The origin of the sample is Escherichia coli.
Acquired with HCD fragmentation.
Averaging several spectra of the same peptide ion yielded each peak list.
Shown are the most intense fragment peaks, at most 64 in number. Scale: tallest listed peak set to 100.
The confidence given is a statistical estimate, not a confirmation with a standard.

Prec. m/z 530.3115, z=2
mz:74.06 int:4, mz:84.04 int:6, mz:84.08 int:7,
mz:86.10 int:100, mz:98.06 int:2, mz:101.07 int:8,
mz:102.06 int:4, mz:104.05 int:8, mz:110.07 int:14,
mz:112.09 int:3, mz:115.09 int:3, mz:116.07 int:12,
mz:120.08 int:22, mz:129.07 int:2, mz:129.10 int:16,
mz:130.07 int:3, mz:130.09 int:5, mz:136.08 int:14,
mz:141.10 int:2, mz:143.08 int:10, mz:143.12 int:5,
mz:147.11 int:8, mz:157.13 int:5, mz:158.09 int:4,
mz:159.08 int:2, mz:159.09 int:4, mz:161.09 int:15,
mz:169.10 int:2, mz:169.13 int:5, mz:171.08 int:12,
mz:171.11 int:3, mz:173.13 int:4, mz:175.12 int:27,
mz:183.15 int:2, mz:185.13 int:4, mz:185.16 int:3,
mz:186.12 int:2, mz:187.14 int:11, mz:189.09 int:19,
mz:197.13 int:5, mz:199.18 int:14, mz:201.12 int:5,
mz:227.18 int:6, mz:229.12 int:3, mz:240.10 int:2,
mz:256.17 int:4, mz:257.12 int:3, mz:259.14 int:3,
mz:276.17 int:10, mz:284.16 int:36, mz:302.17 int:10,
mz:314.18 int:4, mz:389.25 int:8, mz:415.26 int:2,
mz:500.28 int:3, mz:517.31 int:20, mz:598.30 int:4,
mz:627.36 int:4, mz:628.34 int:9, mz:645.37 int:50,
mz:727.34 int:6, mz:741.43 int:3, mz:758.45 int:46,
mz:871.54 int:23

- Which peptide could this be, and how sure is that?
  STLLQQLTR (prob. 99%)

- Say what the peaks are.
  175.12	y1
276.17	y2
389.25	y3
517.31	y4
645.37	y5
758.45	y6
871.54	y7
189.09	b2
302.17	b3
415.26	b4
158.09	y1-NH3
259.14	y2-NH3
500.28	y4-NH3
627.36	y5-H2O
628.34	y5-NH3
314.18	y5-H2O^2
741.43	y6-NH3
171.08	b2-H2O
284.16	b3-H2O
161.09	a2
199.18	int(LL-CO)
227.18	int(LL)
257.12	int(QQ)
74.06	imm(T)
84.04	imm(Q-NH3)
86.10	imm(L/I)
101.07	imm(Q)
112.09	imm(R-NH3)

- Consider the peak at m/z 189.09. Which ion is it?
  That peak, m/z 189.09, is b2: the first 2 residues (ST), charge 1+.